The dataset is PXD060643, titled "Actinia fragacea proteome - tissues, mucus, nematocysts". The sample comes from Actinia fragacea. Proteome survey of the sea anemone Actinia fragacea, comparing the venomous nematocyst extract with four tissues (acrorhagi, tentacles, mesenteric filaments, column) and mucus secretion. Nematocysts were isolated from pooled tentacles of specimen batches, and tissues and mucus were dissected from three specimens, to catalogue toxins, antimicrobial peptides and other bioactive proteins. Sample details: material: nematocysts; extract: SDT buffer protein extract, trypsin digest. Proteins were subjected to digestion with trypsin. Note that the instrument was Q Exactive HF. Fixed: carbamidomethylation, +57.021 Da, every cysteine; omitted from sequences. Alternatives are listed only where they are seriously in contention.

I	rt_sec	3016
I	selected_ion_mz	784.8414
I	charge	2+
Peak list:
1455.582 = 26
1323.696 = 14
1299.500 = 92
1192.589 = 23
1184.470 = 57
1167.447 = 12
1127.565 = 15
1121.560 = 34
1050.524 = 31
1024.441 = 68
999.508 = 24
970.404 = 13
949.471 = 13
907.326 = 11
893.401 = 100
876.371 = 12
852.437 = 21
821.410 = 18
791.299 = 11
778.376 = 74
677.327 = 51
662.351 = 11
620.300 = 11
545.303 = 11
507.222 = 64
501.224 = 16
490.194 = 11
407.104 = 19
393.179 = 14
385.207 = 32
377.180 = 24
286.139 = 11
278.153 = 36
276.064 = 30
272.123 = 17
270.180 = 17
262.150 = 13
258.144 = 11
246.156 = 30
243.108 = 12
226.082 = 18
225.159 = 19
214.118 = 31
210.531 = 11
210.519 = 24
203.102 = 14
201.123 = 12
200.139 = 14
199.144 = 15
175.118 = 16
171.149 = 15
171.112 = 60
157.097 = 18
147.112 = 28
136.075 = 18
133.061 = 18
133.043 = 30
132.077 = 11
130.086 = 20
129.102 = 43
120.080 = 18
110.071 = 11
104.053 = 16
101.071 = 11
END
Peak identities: y1 +K (147.112); y2 +M (278.153); y3 +D (393.179); y4 +N (507.222); y5 +I (620.300); y6 +G (677.327); y7 +T (778.376); y8 +D (893.401); y9 +M (1024.441); y10 +C (1184.470); y11 +D (1299.500); y13 +GV (1455.582); b2 +LG (171.112); b3 +V (270.180); b4 +D (385.207); b7 +CMD (791.299); y1-H2O (129.102); y1-NH3 (130.086); y4-NH3 (490.194); y8-NH3 (876.371); y10-NH3 (1167.447); internal-GV (157.097); internal-GVD (272.123); internal-DC (276.064); internal-DCM (407.104); imm(M) (104.053); imm(C(cam)) (133.043)
First choice: LGVDCMDTGINDMK
Match probability: 99%
Elemental formula: C62H105N17O24S3 | Precursor error: +0.1 ppm | Matched intensity: 61% | Protein match: T-complex protein 1 subunit epsilon (LOC116295640, A0A6P8I3I3) | Residues: 495-508 | Measured neutral mass: 1567.668 Da | Residues the ladder does not order: none